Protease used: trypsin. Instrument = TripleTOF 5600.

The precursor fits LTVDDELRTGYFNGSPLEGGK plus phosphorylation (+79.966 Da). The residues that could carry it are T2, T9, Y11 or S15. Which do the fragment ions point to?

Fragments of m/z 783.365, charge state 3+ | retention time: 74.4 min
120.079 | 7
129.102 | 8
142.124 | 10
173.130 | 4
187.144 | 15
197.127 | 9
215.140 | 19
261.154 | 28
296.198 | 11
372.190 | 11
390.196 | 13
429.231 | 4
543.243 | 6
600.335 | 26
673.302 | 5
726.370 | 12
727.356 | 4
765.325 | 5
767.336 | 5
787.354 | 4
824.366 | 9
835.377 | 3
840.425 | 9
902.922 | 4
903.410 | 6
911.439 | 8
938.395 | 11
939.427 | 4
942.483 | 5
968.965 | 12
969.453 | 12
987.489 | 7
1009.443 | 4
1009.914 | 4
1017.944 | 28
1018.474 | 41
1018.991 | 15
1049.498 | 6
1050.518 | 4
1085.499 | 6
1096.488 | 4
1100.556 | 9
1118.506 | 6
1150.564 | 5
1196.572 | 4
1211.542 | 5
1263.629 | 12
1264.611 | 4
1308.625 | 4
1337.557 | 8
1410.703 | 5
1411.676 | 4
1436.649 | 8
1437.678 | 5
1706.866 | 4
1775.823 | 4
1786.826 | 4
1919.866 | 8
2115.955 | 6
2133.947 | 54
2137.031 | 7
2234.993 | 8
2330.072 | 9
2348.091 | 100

Agreement with y8 at 824.366, y9 at 938.395 and b11 at 1263.629 is found for S15 but not for Y11. The modification must be on S15, not on T9, to fit y9 at 938.395, b10 at 1100.556 and b11 at 1263.629. b2 at 215.140, y18++ at 1017.944 and y19 at 2133.947 can be explained by S15 but not by T2. S15 is the modified position, so the peptide reads LTVDDELRTGYFNGS(+79.97)PLEGGK.

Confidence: firm
Explained peaks:
mz,ion
120.079,immonium F
129.102,y1-H2O
187.144,a2
197.127,b2-H2O
215.140,b2
261.154,y3
296.198,b3-H2O
372.190,y4-H2O
390.196,y4
429.231,b4
543.243,y10++
600.335,y6
673.302,b6
726.370,y8-H3PO4
767.336,y7
824.366,y8
840.425,y9-H3PO4
902.922,y16++
911.439,y17-H3PO4++
938.395,y9
942.483,b8
968.965,y18-H3PO4++
987.489,y10-H3PO4
1009.443,y18-NH3++
1017.944,y18++
1018.474,y19-H3PO4++
1100.556,b10
1150.564,y11-H3PO4
1263.629,b11
1308.625,y13-H3PO4
1410.703,b12
1706.866,y16-H3PO4
1786.826,y16-H2O
1919.866,y17
2115.955,y19-H2O
2133.947,y19
2137.031,y20-H3PO4
2234.993,y20
2348.091,prec